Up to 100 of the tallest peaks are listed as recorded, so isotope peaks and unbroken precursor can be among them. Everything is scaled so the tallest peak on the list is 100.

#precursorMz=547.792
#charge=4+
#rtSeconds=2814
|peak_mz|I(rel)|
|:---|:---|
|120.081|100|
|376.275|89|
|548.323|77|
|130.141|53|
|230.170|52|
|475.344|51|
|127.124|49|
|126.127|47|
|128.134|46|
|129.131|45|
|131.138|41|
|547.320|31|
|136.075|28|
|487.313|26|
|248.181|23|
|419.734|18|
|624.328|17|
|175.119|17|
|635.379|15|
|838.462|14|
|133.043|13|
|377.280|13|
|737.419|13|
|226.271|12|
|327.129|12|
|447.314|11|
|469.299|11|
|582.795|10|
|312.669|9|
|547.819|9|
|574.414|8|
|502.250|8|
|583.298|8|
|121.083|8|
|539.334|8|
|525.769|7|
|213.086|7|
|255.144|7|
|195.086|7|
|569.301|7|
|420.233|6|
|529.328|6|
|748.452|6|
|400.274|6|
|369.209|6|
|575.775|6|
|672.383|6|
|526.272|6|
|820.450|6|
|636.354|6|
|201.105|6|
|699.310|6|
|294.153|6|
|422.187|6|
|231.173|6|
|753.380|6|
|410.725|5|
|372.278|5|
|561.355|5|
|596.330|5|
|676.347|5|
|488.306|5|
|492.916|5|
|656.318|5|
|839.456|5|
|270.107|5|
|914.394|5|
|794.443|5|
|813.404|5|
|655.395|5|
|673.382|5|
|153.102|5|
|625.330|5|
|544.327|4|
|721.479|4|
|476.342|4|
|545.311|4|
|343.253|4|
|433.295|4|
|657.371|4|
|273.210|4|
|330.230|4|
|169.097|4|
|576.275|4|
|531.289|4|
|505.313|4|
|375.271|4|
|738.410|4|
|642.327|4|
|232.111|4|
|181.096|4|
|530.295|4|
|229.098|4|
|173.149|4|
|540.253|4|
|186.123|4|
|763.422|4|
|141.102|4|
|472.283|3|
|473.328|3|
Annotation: 376.28 is y1 +K(tmt) | 475.34 is y2 +V | 635.38 is y3 +C(cam) | 748.45 is y4 +L | 624.33 is b4 | 312.67 is b4^2 | 737.42 is b5 +I | 369.21 is b5^2 | 838.46 is b6 +T | 419.73 is b6^2 | 525.77 is b8^2 +PD | 582.80 is b9^2 +N | 820.45 is b6-H2O | 410.73 is b6-H2O^2 | 596.33 is a4 | 213.09 is int PD | 327.13 is int PDN | 120.08 is Imm-F | 133.04 is Imm-C(cam) | 230.17 is whole tag | 126.13 is reporter | 127.12 is reporter | 128.13 is reporter | 129.13 is reporter | 130.14 is reporter | 131.14 is reporter | 121.08 is Imm-F iso1 | 231.17 is whole tag iso1 | 377.28 is y1 iso1 | 420.23 is b6^2 iso1 | 476.34 is y2 iso1 | 526.27 is b8^2 iso1 | 583.30 is b9^2 iso1 | 625.33 is b4 iso1
Possible identities:
#1 (tmt)-DAAHITPDNFELC(cam)VK(tmt), probability 0.99
PTMs: a TMT 6/10/11-plex tag on the N-terminus, carbamidomethylation on C13 and a TMT 6/10/11-plex tag on K15
Formula: C91[13C]8H156N22[15N]2O29S
Calculated monoisotopic mass: 2187.1400 Da
Intensity explained: 60%
Cleavages seen: 9 of 14
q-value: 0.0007
From protein: Golgi-specific brefeldin A-resistance guanine nucleotide exchange factor 1 (GBF1, Q92538)
Protein positions: 1403-1417
Species: Homo sapiens
Order not fixed by the main ion series: D1-H4, P7-D8, F10-E11

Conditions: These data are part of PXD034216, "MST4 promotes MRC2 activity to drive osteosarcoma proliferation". The sample under study is from Homo sapiens. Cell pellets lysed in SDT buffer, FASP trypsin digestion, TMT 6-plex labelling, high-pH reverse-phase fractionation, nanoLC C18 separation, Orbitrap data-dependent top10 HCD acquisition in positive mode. Conditions of this sample: strain: SaOS-2; material: osteosarcoma cells; tmt mix: MST4 overexpression and empty vector control, three replicates each. The peptides result from digestion with trypsin. Which instrument and fragmentation? Orbitrap Fusion and HCD.